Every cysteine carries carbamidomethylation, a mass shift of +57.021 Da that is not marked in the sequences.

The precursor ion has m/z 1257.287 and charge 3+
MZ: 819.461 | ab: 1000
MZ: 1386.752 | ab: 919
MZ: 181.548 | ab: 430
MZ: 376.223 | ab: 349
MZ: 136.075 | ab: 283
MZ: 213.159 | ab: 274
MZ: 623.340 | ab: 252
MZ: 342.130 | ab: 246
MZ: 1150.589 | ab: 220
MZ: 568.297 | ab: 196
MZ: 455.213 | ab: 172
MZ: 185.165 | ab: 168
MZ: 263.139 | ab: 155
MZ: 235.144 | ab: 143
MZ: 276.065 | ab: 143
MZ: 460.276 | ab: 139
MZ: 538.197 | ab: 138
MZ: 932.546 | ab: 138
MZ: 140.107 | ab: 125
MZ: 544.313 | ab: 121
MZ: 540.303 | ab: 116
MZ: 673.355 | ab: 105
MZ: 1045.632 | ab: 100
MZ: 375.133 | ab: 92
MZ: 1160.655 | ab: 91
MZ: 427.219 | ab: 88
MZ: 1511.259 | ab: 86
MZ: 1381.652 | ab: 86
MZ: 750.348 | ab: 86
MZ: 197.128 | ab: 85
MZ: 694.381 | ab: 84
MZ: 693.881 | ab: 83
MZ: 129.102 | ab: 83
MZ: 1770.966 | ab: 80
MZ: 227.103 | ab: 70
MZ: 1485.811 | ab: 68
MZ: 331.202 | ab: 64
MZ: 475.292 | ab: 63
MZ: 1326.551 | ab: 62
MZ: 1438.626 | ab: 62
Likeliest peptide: LVYVCDPVLGDKWDGEGSMYVPEDLLPVYK(prop)EK
Reliability: 0.40
Runners-up: anything else [0.60]
Observed mass: 3768.839 Da
Fragment ions: y3 +K(prop)EK (460.276), y4 +Y (623.340), y6 +PV (819.461), y7 +L (932.546), y8 +L (1045.632), y9 +D (1160.655), y11 +PE (1386.752), y11²⁺ (693.881), y12 +V (1485.811), b2 +LV (213.159), b3 +Y (376.223), b4 +V (475.292), b6 +CD (750.348), y1-H2O (129.102), a2 (185.165), int. PV (197.128), int. PE (227.103), int. VY-CO (235.144), int. VY (263.139), int. CD (276.065), int. PED (342.130), int. VCD (375.133), int. PEDL (455.213), int. YVCD (538.197), int. PVYK(prop) (544.313), int. PEDLL (568.297), int. PVYK(prop)E (673.355), Y immonium (136.075), y11²⁺ M+1 (694.381)

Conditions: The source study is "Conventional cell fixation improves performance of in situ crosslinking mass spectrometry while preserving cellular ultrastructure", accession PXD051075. Organisms in this study: Escherichia coli and Homo sapiens. Sample details: strain: A549; material: cells; treatment: no fixation; dose: 1 mM labeling reagent; time: 30 min labeling; medium: Ham's F-12K with 10% FBS. The protein sample was treated with trypsin for digestion. How were the spectra acquired? On Orbitrap Eclipse, using HCD.